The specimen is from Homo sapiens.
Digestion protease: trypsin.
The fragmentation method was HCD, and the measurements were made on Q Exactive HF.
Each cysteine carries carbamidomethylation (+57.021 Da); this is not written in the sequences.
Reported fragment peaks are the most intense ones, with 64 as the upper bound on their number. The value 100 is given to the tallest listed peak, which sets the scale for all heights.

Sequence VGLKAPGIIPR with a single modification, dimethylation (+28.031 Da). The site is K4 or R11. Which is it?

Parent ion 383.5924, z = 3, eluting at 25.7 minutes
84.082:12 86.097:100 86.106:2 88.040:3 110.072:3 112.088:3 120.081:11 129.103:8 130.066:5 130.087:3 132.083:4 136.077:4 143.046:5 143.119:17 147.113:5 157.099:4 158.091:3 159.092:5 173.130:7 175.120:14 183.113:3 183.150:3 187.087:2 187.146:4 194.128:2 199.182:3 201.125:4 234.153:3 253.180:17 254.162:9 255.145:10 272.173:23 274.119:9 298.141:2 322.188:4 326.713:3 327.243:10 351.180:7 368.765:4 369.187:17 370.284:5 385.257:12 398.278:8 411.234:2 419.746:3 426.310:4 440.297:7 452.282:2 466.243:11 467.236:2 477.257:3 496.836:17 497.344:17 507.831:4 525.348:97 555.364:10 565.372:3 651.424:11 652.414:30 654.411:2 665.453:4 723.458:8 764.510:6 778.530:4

There is a fit between y2 at 272.173, b5 at 497.344 and y6 at 652.414 and K4, and none between y2 at 272.173, b5 at 497.344 and y6 at 652.414 and R11. Localized to K4: VGLK[Dimethyl]APGIIPR.

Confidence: strong, 90%
Assigned peaks: 86.097 -> Imm-L/I, 112.088 -> Imm-R-NH3, 129.103 -> a2, 157.099 -> b2, 158.091 -> y1-NH3, 175.120 -> y1, 254.162 -> y2-H2O, 255.145 -> y2-NH3, 272.173 -> y2, 326.713 -> y6 2+, 327.243 -> GLK[Dimethyl] internal, 385.257 -> y3, 398.278 -> GLK[Dimethyl]A internal, 426.310 -> b4, 440.297 -> y8 2+, 496.836 -> y9 2+, 497.344 -> b5, 525.348 -> y10 2+, 555.364 -> y5, 651.424 -> b7, 652.414 -> y6, 723.458 -> y7, 764.510 -> b8